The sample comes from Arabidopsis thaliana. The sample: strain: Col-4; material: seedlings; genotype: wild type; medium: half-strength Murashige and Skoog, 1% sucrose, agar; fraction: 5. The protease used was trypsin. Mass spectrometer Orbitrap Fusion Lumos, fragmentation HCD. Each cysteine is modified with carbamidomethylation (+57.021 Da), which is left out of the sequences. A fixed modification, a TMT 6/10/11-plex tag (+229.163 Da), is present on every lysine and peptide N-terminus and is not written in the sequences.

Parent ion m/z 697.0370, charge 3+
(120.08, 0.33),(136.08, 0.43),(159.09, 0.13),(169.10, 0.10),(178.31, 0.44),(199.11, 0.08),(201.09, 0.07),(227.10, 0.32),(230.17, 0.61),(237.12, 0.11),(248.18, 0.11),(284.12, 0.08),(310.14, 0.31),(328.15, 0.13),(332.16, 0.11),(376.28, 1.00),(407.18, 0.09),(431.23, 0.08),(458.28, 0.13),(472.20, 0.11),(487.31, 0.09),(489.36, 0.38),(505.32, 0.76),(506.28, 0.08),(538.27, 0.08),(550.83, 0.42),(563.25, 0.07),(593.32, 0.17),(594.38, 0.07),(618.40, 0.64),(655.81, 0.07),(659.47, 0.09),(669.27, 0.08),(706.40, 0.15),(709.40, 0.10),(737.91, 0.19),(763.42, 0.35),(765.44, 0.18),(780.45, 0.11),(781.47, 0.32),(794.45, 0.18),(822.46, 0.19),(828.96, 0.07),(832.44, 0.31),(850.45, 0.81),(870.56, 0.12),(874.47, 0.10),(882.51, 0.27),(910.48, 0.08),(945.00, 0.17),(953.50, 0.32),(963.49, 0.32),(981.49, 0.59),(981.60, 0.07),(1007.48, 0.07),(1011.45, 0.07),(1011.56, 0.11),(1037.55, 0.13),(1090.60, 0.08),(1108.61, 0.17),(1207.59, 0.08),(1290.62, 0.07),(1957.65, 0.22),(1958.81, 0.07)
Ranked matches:
* FESIGSMPETYLEK (confidence 0.99)
PTMs: only the fixed ones
Calculated mass: 2088.0855 Da
Error: +1.8 ppm
Intensity explained: 66%
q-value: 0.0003
Residues the ladder does not order: F1-E2
Explained peaks: y1+ +K = 376.28, y2+ +E = 505.32, y3+ +L = 618.40, y4+ +Y = 781.47, y5+ +T = 882.51, y6+ +E = 1011.56, y7+ +P = 1108.61, b2+ +FE = 506.28, b3+ +S = 593.32, b4+ +I = 706.40, b5+ +G = 763.42, b6+ +S = 850.45, b7+ +M = 981.49, b9+ +PE = 1207.59, y2-H2O+ = 487.31, y7-H2O+ = 1090.60, b6-H2O+ = 832.44, b7-H2O+ = 963.49, b10-H2O+ = 1290.62, a6+ = 822.46, a7+ = 953.50, int. PE-CO = 199.11, int. PE = 227.10, int. PET-H2O = 310.14, int. PET = 328.15, imm. F = 120.08, imm. Y = 136.08, intact tag = 230.17